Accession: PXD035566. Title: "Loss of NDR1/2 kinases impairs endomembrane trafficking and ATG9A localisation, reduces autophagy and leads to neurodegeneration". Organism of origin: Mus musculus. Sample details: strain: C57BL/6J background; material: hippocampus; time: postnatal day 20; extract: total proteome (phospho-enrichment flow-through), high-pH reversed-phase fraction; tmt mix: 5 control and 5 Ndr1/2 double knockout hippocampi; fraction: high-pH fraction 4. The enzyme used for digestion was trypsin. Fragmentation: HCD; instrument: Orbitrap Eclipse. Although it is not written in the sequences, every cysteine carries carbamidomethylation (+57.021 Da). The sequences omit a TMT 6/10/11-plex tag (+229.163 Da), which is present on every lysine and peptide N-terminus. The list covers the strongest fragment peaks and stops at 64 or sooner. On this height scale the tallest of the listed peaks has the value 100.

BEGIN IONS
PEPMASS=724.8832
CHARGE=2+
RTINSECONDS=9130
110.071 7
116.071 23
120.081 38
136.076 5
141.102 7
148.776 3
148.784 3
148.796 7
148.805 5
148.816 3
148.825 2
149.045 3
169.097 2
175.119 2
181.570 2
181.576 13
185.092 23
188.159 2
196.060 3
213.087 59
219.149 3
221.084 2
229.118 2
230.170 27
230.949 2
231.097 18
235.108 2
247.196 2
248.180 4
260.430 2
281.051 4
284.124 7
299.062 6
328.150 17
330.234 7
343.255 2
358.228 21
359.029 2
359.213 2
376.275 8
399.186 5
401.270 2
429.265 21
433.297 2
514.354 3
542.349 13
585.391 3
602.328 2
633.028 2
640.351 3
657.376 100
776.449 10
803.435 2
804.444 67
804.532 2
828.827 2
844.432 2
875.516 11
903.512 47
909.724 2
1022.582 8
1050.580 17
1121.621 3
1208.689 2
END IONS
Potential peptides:
1. QALDFVFAPDP (firm)
Modifications: only the fixed ones
Formula: C66[13C]4H102N13[15N]O19
Calculated mass: 1447.7550 Da
Error: -2.2 ppm
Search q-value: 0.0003
Neutral mass: 1447.752 Da
Residues whose order the peaks leave open: none
Fragment annotation: y1 (116.071) | imm(F) (120.081) | internal AP-CO (141.102) | internal AP (169.097) | y2-H2O (213.087) | internal LD (229.118) | whole tag (230.170) | y2 (231.097) | internal APD (284.124) | y3 (328.150) | a1 (330.234) | b1 (358.228) | y4 (399.186) | a2 (401.270) | b2 (429.265) | a3 (514.354) | b3 (542.349) | b4-NH3 (640.351) | b4 (657.376) | a5 (776.449) | b5 (804.444) | a6 (875.516) | b6 (903.512) | a7 (1022.582) | b7 (1050.580) | b8 (1121.621)